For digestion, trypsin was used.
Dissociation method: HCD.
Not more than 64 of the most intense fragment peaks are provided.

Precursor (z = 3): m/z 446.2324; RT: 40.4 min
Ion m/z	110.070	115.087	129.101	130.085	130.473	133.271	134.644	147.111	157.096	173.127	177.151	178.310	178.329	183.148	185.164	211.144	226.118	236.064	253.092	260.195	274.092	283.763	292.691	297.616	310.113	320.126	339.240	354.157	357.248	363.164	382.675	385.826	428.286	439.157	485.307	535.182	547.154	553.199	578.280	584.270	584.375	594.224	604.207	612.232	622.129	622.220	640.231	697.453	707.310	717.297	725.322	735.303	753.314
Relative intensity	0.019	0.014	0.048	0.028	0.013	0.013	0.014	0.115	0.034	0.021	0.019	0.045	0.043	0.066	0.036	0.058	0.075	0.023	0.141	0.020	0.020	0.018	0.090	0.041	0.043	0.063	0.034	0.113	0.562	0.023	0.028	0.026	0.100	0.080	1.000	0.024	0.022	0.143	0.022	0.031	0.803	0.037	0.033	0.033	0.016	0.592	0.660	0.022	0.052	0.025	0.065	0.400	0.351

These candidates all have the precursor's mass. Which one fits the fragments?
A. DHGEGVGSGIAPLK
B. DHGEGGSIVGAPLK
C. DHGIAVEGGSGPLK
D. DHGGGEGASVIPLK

B, namely DHGEGGSIVGAPLK. In terms of matched b and y ions, the counts are 7 for A, 14 for B, 5 for C and 6 for D.

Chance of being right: 99%
Labelled peaks: 147.111 y1, 260.195 y2, 357.248 y3, 428.286 y4, 485.307 y5, 584.375 y6, 292.691 y6++, 697.453 y7, 253.092 b2, 310.113 b3, 439.157 b4, 553.199 b6, 640.231 b7, 753.314 b8, 129.101 y1-H2O, 130.085 y1-NH3, 339.240 y3-H2O, 622.220 b7-H2O, 735.303 b8-H2O, 612.232 a7, 725.322 a8, 157.096 int VG, 183.148 int PL-CO, 211.144 int PL, 226.118 int GAP, 110.070 immonium H